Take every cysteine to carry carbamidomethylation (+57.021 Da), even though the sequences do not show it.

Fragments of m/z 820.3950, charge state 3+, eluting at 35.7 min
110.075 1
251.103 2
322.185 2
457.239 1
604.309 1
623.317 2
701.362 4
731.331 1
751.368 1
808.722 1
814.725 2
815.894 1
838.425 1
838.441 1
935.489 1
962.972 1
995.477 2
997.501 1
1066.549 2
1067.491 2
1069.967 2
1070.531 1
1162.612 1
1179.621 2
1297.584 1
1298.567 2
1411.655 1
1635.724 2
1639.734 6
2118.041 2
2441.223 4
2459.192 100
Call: EVLGHSIAQLNTENDHPFYFK
Conf.: 90%
Chemical formula: C112H163N29O34
Monoisotopic mass: 2458.1917 Da
Precursor error: -11.6 ppm
Matched intensity: 78%
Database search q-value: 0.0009
Source protein: HMW kininogen-II (Kng2, Q6S9I3)
Order taken from the database: E1-L3, G4-S6, I7-Q9, T12-E13, N14-D15, Y19-K21
Interpreted peaks:
110.075 1 none
251.103 2 none
322.185 2 none
457.239 1 y3
604.309 1 y4
623.317 2 b6
701.362 4 y5
731.331 1 none
751.368 1 none
808.722 1 none
814.725 2 precursor-NH3+++
815.894 1 none
838.425 1 y6
838.441 1 none
935.489 1 b9
962.972 1 none
995.477 2 none
997.501 1 none
1066.549 2 none
1067.491 2 y8
1069.967 2 none
1070.531 1 none
1162.612 1 b11
1179.621 2 none
1297.584 1 y10
1298.567 2 none
1411.655 1 y11
1635.724 2 y13-NH3
1639.734 6 none
2118.041 2 y18
2441.223 4 none
2459.192 100 precursor

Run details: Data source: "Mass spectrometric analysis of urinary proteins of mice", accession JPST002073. Sample source (organism): Mus musculus. Conditions of this sample: material: urine. The proteins were cleaved with trypsin. Instrument: TripleTOF 5600.